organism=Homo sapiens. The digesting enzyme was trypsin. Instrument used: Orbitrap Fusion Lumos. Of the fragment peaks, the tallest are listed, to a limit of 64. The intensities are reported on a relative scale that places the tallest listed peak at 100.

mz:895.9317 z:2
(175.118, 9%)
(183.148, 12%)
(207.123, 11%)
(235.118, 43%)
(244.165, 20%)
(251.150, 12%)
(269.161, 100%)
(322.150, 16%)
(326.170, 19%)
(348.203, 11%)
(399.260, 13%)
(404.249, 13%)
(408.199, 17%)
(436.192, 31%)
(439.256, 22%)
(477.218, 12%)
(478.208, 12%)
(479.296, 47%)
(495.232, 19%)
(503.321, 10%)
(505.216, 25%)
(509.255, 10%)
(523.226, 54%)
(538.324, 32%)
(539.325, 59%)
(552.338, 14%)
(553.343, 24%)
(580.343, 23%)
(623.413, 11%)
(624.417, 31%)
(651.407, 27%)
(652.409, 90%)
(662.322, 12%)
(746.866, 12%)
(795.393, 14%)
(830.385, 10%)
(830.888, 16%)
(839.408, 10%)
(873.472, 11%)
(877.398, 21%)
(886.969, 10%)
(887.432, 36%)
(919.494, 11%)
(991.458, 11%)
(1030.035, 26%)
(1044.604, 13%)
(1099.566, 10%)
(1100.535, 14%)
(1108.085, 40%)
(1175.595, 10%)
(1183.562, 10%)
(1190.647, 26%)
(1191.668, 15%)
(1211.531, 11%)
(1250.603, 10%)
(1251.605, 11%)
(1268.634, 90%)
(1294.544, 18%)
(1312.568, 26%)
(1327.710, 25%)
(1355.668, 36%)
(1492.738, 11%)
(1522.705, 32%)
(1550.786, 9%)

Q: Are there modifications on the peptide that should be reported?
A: None.

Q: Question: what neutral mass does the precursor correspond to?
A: It comes to 1789.849 Da, via (m/z − 1.00728) × 2.

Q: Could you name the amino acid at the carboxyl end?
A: Leucine or isoleucine, written L/I.

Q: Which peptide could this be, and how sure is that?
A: GGSPHSPAWNGYTPLHI
How sure: 99%
Other contenders: none

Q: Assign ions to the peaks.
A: int PH-CO = 207.123; int PH = 235.118; y2-H2O = 251.150; y2 = 269.161; int SPH = 322.150; int PLH = 348.203; a5 = 408.199; b5 = 436.192; y4 = 479.296; a6 = 495.232; b6-H2O = 505.216; b6 = 523.226; y5 = 580.343; y13++ = 746.866; y14++ = 795.393; b16++ = 830.385; b16++ 13C = 830.888; b9 = 877.398; precursor-NH3++ = 887.432; y9 = 1100.535; b12 = 1211.531; y11-NH3 = 1251.605; y11 = 1268.634; b13-H2O = 1294.544; b13 = 1312.568; y12 = 1355.668; y13 = 1492.738; b15 = 1522.705

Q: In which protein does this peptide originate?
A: Ankyrin-1 (ANK1, P16157), residues 592 to 608.

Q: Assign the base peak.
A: m/z 269.161 = y2; the last 2 residues (HI), charge 1+.

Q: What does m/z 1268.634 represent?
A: m/z 1268.634 represents y11, namely the last 11 residues (PAWNGYTPLHI), charge 1+.

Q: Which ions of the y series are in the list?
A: y2, y4, y5, y9, y11, y12, y13 and y14.